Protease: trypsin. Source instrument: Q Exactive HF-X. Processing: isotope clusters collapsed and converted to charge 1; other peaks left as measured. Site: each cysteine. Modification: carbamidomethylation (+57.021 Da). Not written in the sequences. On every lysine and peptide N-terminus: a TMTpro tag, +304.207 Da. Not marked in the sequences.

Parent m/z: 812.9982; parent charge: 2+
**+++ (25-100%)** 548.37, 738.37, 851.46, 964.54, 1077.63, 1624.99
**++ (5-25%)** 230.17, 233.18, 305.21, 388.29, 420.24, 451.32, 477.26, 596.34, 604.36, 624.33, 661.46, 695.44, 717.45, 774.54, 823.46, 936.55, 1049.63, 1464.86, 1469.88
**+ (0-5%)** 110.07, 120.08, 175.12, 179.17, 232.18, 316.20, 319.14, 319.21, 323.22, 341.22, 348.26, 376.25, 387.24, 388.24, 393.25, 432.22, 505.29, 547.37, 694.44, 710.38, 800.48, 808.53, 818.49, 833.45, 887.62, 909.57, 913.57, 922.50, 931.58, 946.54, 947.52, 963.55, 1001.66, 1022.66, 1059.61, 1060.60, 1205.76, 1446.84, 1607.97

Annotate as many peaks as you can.
- y1, 451.32
- y2, 548.37
- y3, 661.46
- y4, 774.54
- y5, 887.62
- y6, 1001.66
- y8, 1205.76
- b1, 420.24
- b2, 477.26
- b3, 624.33
- b4, 738.37
- b5, 851.46
- b6, 964.54
- b7, 1077.63
- b5-H2O, 833.45
- b6-H2O, 946.54
- b6-NH3, 947.52
- b7-H2O, 1059.61
- b7-NH3, 1060.60
- a3, 596.34
- a4, 710.38
- a5, 823.46
- a6, 936.55
- a7, 1049.63
- p, 1624.99
- internal-GFN, 319.14
- internal-NLL, 341.22
- internal-GFNL, 432.22
- F immonium, 120.08
- tag ion, 305.21

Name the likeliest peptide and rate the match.
DGFNLLLPK, very high

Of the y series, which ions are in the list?
y1, y2, y3, y4, y5, y6 and y8.